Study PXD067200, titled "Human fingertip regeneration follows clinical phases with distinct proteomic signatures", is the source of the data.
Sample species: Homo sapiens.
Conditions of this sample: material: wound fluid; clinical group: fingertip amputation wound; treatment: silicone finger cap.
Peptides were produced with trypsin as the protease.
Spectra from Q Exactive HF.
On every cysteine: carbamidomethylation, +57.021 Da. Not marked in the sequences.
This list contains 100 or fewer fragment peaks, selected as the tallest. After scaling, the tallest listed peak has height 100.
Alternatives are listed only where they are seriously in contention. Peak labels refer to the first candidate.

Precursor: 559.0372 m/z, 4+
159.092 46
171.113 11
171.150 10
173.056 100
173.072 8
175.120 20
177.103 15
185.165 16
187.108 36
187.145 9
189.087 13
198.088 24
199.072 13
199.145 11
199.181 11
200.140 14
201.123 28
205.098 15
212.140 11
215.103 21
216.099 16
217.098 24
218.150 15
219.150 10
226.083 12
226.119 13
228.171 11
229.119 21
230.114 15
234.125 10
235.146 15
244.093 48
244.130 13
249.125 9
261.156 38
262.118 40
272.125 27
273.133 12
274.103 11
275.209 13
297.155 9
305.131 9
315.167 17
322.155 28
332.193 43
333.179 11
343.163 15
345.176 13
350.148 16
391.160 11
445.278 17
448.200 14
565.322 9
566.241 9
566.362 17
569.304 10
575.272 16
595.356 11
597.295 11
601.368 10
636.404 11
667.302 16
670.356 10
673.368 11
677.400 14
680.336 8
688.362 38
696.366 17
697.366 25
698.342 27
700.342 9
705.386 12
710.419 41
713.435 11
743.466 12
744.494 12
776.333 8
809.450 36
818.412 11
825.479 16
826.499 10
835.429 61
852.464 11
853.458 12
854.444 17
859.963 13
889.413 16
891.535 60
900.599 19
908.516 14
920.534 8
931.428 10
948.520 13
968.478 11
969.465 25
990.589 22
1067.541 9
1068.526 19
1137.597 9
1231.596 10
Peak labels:
ion	m/z
y2 +NK	261.156
y3 +A	332.193
y4 +L	445.278
y6 +EN	688.362
y7 +F	835.429
y8 +I	948.520
y15²⁺	859.963
b2 +DG	173.056
b3 +A	244.093
y2-NH3	244.130
y3-NH3	315.167
y6-H2O	670.356
y7-NH3	818.412
b3-H2O	226.083
a3	216.099
internal-GDV	272.125
internal-AGDV	343.163
internal-FEN	391.160
What it could be: {"DGAGDVAFVKHSTIFENLANK": 0.90}
PTMs: none | Monoisotopic mass: 2232.1175 Da | Explained intensity: 28% | Cleavages seen: 9 of 20 | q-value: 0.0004 | Source protein: Serotransferrin (TF, P02787) | Location: 216-236 | Protein's organism: Homo sapiens